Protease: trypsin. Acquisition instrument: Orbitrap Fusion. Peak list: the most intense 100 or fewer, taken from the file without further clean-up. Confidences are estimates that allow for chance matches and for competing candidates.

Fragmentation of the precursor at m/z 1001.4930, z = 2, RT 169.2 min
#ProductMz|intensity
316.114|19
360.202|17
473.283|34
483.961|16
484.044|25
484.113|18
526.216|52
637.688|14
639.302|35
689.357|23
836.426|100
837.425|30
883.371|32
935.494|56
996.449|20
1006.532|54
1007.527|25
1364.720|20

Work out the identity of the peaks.
316.114: int. EEG
360.202: y3
473.283: y4
526.216: b5
639.302: b6
689.357: y6
836.426: y7
837.425: y7 M+1
883.371: b8
935.494: y8
996.449: b9
1006.532: y9
1007.527: y9 M+1

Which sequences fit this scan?
(pyro)-QVEEGLDELAVFTDLGQR
Confidence: very high

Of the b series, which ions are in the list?
b5, b6, b8 and b9.

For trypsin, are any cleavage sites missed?
No, none.

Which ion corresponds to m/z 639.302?
m/z: 639.302 | Ion: b6 | Description: the first 6 residues (QVEEGL), charge 1+